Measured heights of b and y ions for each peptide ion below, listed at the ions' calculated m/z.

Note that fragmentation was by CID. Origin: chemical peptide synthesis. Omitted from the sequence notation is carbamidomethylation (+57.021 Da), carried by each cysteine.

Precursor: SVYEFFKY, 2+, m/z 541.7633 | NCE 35
896.419		100 <y6>
901.445		55 <b7>
448.713		35 <y6++>
773.350		27 <b6>
182.081		24 <y1>
187.108		21 <b2>
498.247		20 <y7++>
604.313		16 <y4>
733.356		13 <y5>
310.176		12 <y2>
451.226		11 <b7++>
457.245		11 <y3>
479.214		9 <b4>
626.282		7 <b5>
350.171		6 <b3>

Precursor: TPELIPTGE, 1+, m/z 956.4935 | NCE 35
554.318		100 <b5>
403.182		37 <y4>
441.234		28 <b4>
328.150		7 <b3>
516.266		7 <y5>
752.419		6 <b7>
809.440		5 <b8>
629.350		2 <y6>
651.371		2 <b6>
758.393		2 <y7>

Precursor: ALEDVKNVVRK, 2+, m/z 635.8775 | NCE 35
615.394		100 <y5>
562.825		87 <b10++>
743.489		70 <y6>
543.817		64 <y9++>
842.557		45 <y7>
479.296		38 <y8++>
421.782		32 <y7++>
429.198		32 <b4>
528.266		26 <b5>
501.351		23 <y4>
957.584		21 <y8>
402.282		15 <y3>
600.359		15 <y10++>
303.214		13 <y2>
1086.627		13 <y9>
869.473		11 <b8>
770.404		9 <b7>
968.541		9 <b9>
314.171		6 <b3>
185.128		4 <b2>
372.248		4 <y6++>
656.361		4 <b6>
1124.642		4 <b10>
484.774		2 <b9++>

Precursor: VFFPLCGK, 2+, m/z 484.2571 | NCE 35
721.370		100 <y6>
574.302		50 <y5>
247.144		39 <b2>
394.213		21 <b3>
361.189		15 <y6++>
364.165		5 <y3>
434.723		3 <y7++>
868.439		3 <y7>

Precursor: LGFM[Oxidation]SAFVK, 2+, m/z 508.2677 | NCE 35
423.215		100 <y7++>
902.444		42 <y8>
551.319		37 <y5>
698.354		35 <y6>
845.423		21 <y7>
869.423		15 <b8>
465.217		14 <b4>
393.250		12 <y3>
451.726		12 <y8++>
552.249		10 <b5>
318.181		8 <b3>
464.287		7 <y4>
246.181		6 <y2>
770.354		5 <b7>
147.113		3 <y1>
171.113		3 <b2>
623.286		3 <b6>
349.681		1 <y6++>

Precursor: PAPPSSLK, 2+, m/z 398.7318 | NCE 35
628.366		100 <y6>
314.687		93 <y6++>
169.097		29 <b2>
531.314		6 <y5>
699.404		5 <y7>
147.113		2 <y1>
266.150		2 <b3>
363.203		2 <b4>
650.351		2 <b7>
260.197		1 <y2>
537.267		1 <b6>

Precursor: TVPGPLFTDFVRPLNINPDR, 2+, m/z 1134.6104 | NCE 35
1034.552		100 <y18++>
670.875		46 <y11++>
938.505		35 <y8>
728.369		31 <y6>
770.930		29 <b14++>
1340.743		17 <y11>
1330.715		12 <b12>
957.515		11 <y16++>
884.493		8 <b16++>
1094.607		6 <y9>
1882.022		5 <b17>
841.453		4 <y7>
852.447		4 <y14++>
1540.852		4 <b14>
387.199		3 <y3>
614.326		3 <y5>
928.477		3 <b9>
1084.087		3 <y19++>
501.242		2 <y4>
778.913		2 <y13++>
986.026		2 <y17++>
1455.770		2 <y12>
1654.895		2 <b15>
1767.979		2 <b16>
908.989		1 <y15++>

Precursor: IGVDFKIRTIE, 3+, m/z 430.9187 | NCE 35
589.332		100 <y10++>
453.774		74 <y7++>
385.208		26 <b4>
560.822		21 <y9++>
511.287		8 <y8++>
631.377		6 <y5>
171.113		4 <b2>
380.240		4 <y6++>
572.348		4 <b10++>
515.806		3 <b9++>
270.181		2 <b3>
518.293		2 <y4>
532.277		2 <b5>
148.060		1 <y1>
387.231		1 <b7++>
759.472		1 <y6>

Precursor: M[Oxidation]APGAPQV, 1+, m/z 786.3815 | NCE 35
568.309		100 <y6>
343.198		26 <y3>
444.191		13 <b5>
669.302		8 <b7>

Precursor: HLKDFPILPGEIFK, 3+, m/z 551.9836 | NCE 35
690.382		100 <y6>
482.784		93 <b8++>
426.242		45 <b7++>
803.466		24 <y7>
345.695		23 <y6++>
754.419		10 <b13++>
964.561		10 <b8>
402.237		9 <y7++>
641.341		7 <b5>
851.477		7 <b7>
369.700		6 <b6++>
507.305		6 <y9++>
593.329		4 <y5>
758.942		4 <y13++>
916.550		4 <y8>
580.839		3 <y10++>
624.343		3 <b11++>
251.150		2 <b2>
407.265		2 <y3>
531.311		2 <b9++>
680.885		2 <b12++>
702.400		2 <y12++>
494.272		1 <b4>
536.308		1 <y4>

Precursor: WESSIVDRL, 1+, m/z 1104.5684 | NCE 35
789.446		100 <y7>
973.474		47 <b8>
702.414		7 <y6>
403.230		4 <y3>
502.298		4 <y4>
603.277		3 <b5>
615.382		2 <y5>
817.373		2 <b7>
918.489		2 <y8>